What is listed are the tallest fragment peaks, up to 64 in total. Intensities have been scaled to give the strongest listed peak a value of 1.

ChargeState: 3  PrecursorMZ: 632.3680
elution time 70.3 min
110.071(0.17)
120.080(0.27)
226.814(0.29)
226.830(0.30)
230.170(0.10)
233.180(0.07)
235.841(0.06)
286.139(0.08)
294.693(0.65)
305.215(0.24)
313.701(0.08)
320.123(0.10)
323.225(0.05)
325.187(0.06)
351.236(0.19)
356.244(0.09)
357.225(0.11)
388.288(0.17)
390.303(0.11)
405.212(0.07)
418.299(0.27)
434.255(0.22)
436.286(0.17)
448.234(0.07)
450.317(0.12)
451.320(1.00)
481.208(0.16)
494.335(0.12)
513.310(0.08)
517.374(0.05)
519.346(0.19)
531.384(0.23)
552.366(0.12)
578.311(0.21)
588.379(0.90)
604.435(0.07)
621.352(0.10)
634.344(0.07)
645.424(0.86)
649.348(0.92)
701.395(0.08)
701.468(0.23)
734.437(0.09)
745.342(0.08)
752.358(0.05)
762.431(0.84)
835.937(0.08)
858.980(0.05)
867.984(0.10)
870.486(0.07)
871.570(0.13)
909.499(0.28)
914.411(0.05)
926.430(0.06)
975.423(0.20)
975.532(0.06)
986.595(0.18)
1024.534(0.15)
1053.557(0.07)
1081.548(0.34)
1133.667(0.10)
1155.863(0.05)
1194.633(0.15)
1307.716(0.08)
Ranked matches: {"(tmtpro)-ESGAIFN(deam)GIIHK(tmtpro)": 0.99}
Formula: C74[13C]14H141N17[15N]4O24; Calculated mass: 1894.0809 Da; Error: +0.6 ppm; Explained intensity: 62%; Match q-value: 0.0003
Assignments:
ion	m/z
y1 +K(tmtpro)	451.320
y2 +H	588.379
y2++	294.693
y3 +I	701.468
y3++	351.236
y5 +GI	871.570
y5++	436.286
y6 +N(deam)	986.595
y7 +F	1133.667
b1 +(tmtpro)-E	434.255
b3 +SG	578.311
b4 +A	649.348
b5 +I	762.431
b6 +F	909.499
b7 +N(deam)	1024.534
b8 +G	1081.548
b9 +I	1194.633
b10 +I	1307.716
a4	621.352
a5	734.437
a8	1053.557
internal-N(deam)GI	286.139
internal-FN(deam)G	320.123
Imm-H	110.071
Imm-F	120.080
tag ion	305.215

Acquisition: Digestion of the proteins employed trypsin. Instrument used: Orbitrap Fusion Lumos.